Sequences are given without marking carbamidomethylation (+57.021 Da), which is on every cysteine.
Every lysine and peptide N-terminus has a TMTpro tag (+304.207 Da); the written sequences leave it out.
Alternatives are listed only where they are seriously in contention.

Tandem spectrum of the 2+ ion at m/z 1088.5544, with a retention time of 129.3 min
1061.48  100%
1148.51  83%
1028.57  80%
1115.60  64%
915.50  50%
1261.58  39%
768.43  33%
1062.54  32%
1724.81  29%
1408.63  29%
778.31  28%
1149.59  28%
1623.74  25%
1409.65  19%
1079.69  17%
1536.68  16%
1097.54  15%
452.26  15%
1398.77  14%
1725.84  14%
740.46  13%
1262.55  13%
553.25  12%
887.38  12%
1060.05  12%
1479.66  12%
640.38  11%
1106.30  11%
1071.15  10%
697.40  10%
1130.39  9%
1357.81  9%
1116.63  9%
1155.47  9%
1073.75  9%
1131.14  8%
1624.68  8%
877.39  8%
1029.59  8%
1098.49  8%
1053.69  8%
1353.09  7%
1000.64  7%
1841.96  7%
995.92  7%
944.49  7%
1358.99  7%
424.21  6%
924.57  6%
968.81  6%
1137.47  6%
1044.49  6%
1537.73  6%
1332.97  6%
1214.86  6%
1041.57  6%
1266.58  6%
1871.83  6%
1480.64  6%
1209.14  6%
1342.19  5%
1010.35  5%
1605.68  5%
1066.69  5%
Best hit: FTSGAFLSPSVSVQECR (99%)
Modifications: only the fixed ones; Molecular formula: C89[13C]7H151N23[15N]2O30S; Calculated monoisotopic mass: 2175.0955 Da; Bond coverage: 11 of 16; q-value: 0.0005; Source protein: Nuclear pore complex protein Nup98-Nup96 (NUP98, P52948); Position in protein: 1053-1069; Species: Homo sapiens; Observed mass: 2175.094 Da
Ions assigned:
1061.48  100% y9
1148.51  83% y10
1028.57  80% b7
1115.60  64% b8
915.50  50% b6
1261.58  39% y11
768.43  33% b5
1062.54  32% y9 M+1
1724.81  29% y16
1408.63  29% y12
778.31  28% y6
1149.59  28% y10 M+1
1623.74  25% y15
1409.65  19% y12 M+1
1079.69  17% precursor-H2O(2+)
1536.68  16% y14
1097.54  15% b8-H2O
452.26  15% b1
1398.77  14% b11
1725.84  14% y16 M+1
740.46  13% y13(2+) or a5
1262.55  13% y11 M+1
553.25  12% b2
887.38  12% a6
1060.05  12% n/a
1479.66  12% y13
640.38  11% b3
1106.30  11% n/a
1071.15  10% n/a
697.40  10% b4
1130.39  9% n/a
1357.81  9% n/a
1116.63  9% b8 M+1
1155.47  9% n/a
1073.75  9% n/a
1131.14  8% n/a
1624.68  8% y15 M+1
877.39  8% y7
1029.59  8% b7 M+1
1098.49  8% b8-H2O M+1
1053.69  8% n/a
1353.09  7% n/a
1000.64  7% a7
1841.96  7% b15
995.92  7% n/a
944.49  7% n/a
1358.99  7% n/a
424.21  6% a1
924.57  6% n/a
968.81  6% n/a
1137.47  6% n/a
1044.49  6% y9-NH3
1537.73  6% y14 M+1
1332.97  6% n/a
1214.86  6% n/a
1041.57  6% n/a
1266.58  6% n/a
1871.83  6% n/a
1480.64  6% y13 M+1
1209.14  6% n/a
1342.19  5% n/a
1010.35  5% n/a
1605.68  5% y15-H2O
1066.69  5% n/a

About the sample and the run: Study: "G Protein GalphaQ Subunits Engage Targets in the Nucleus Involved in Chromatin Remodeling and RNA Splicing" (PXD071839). Organism(s): Homo sapiens. Sample details: strain: HEK293A; material: cells; extract: streptavidin pulldown of biotinylated proteins; multiplexed conditions: Galphaq(Q209L)-TurboID, Galphaq(wild type)-TurboID, TurboID-CaaX control. Enzyme: trypsin. Tandem mass spectra were obtained on Orbitrap Fusion by means of CID fragmentation. Low-resolution MS/MS; allow 0.5 m/z on fragment masses.